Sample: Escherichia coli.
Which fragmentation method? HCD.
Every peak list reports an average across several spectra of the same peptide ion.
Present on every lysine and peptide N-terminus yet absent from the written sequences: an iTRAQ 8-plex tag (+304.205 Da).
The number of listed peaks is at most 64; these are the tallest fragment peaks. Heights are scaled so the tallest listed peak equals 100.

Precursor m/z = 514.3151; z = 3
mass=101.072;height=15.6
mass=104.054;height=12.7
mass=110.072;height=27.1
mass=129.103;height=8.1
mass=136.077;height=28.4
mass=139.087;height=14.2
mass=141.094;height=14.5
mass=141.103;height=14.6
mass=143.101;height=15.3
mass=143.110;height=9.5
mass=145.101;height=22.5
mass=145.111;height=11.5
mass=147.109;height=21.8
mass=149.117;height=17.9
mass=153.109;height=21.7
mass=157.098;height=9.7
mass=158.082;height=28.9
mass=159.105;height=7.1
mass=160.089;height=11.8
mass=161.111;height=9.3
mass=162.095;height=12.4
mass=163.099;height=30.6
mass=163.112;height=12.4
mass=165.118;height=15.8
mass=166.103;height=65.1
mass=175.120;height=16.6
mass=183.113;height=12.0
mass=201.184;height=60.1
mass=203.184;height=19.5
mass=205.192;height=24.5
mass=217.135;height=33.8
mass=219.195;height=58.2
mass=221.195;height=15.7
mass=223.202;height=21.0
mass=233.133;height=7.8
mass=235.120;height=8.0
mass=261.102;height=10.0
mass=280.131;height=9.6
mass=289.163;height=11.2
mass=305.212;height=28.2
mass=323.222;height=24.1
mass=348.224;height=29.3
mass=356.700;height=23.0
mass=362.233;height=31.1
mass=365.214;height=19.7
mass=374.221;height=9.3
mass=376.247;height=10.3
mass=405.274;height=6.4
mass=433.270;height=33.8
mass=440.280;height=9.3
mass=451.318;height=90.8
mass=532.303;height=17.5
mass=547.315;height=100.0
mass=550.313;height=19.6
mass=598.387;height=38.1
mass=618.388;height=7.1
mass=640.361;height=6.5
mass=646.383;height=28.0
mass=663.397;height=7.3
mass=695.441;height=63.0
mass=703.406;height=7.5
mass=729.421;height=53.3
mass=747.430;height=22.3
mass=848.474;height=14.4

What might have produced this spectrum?
GANVTVPFK (prob. 0.99)

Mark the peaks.
305.212 [tag ion], 348.224 [y3(2+)], 362.233 [b1], 405.274 [a2], 433.270 [b2], 451.318 [y1], 547.315 [b3], 598.387 [y2], 618.388 [a4], 646.383 [b4], 695.441 [y3], 729.421 [b5-H2O], 747.430 [b5]

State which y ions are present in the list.
y1, y2 and y3.

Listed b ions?
b1, b2, b3, b4 and b5.